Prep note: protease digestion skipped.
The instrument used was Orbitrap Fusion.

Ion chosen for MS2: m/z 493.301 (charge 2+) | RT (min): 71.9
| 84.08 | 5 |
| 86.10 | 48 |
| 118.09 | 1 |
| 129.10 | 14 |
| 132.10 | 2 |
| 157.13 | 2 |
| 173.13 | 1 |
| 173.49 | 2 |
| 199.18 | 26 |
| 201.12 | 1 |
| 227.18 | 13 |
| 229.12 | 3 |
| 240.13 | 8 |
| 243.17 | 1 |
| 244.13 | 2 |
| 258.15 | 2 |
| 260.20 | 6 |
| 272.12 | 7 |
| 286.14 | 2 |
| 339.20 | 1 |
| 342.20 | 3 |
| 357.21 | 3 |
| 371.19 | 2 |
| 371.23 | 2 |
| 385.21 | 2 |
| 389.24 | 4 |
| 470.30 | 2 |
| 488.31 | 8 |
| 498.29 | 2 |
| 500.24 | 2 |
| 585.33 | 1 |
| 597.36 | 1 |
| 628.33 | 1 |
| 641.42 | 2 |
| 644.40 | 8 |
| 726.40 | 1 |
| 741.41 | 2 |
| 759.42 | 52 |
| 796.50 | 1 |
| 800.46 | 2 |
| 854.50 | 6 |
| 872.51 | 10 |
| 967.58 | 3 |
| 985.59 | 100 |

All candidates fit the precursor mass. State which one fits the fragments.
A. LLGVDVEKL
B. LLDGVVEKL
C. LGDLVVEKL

(B)
Matching the b and y ions to the spectrum gives 11 for A, 13 for B and 10 for C.

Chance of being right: 99%
Fragment matches:
985.59  parent+
759.42  y7+
86.10  imm(L/I)
199.18  a2+
227.18  b2+
872.51  y8+
240.13  int. EK-H2O
644.40  y6+
488.31  y4+
272.12  int. DGV
260.20  y2+
854.50  b8+
84.08  imm(K-NH3)
389.24  y3+
342.20  b3+
357.21  int. VEK
229.12  int. LD
498.29  b5+
371.23  y3-H2O+
385.21  int. LDGV
371.19  int. DGVV
132.10  y1+
741.41  y7-H2O+
470.30  y4-H2O+
258.15  int. EK
286.14  int. LDG
726.40  b7+
243.17  y2-NH3+
597.36  b6+
201.12  int. LD-CO
339.20  int. VEK-H2O